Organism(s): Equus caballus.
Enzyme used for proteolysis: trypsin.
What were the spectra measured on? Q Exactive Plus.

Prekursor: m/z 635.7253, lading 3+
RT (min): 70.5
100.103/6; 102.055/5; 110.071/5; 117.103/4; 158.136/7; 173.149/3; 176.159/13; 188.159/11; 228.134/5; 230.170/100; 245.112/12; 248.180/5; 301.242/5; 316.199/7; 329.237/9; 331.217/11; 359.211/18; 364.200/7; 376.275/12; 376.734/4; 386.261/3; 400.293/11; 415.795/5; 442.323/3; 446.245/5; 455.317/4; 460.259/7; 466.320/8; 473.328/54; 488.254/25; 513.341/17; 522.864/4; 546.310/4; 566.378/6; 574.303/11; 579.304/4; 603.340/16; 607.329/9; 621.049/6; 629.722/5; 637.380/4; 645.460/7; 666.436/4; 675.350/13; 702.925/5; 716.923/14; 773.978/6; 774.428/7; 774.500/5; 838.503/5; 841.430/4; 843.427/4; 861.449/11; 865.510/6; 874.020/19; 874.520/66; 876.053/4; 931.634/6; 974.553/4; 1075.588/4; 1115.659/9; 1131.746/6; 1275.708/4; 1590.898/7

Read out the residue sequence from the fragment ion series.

Precursor: m/z 635.7253; charge: 3+; neutral mass: 1904.154 Da.

y series | from C-terminus | start H2O + H+ (19.018):
y1 376.275: +357.257 = K(+229.16)
y2 473.328: +97.053 = P
y4 931.634: +458.306 = a gap that could be K(+229.16) + T
y6 1131.746: +200.112 = a gap that could be L/I + S, or T + V
From the last y ion to the whole peptide (MH+): 773.42 = a gap, not read here

Here is the b series, read from the N-terminus and starting from a proton (1.007):
b1 359.211: +358.204 = E with the terminal +229.16
b2 446.245: +87.034 = S
b3 574.303: +128.058 = Q
b4 675.350: +101.047 = T
b 861.449: +186.099 = a gap that could be W, or S + V
b 1075.588: +214.139 = a gap that could be L/I + T
MH+ - H2O - last b ion: 811.56 = a gap, not read here

Joining the ladders at b 675.350 and y 1131.746: 99.07 = V
Joining the ladders at b 861.449 and y 1131.746: 87.03 = S
Joining the ladders at b 861.449 and y 931.634: 113.09 = L/I
Joining the ladders at b 1075.588 and y 931.634: 101.05 = T
Joining the ladders at b 1075.588 and y 473.328: 357.25 = K(+229.16)

[TMT6plex]-ESQTVSITK[TMT6plex]PK[TMT6plex] matches; calculated mass 1904.155 Da. The ladders do not distinguish L from I.

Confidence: near certain, 99%
Fragment matches: 102.055 is imm. E, 230.170 is tag ion, 331.217 is a1, 359.211 is b1, 376.275 is y1, 415.795 is y3 2+, 446.245 is b2, 455.317 is y2-H2O, 466.320 is y4 2+, 473.328 is y2, 522.864 is y5 2+, 546.310 is a3, 566.378 is y6 2+, 574.303 is b3, 629.722 is precursor-H2O 3+, 666.436 is y8 2+, 675.350 is b4, 716.923 is b9 2+, 773.978 is y10 2+, 861.449 is b6, 931.634 is y4, 1075.588 is b8, 1131.746 is y6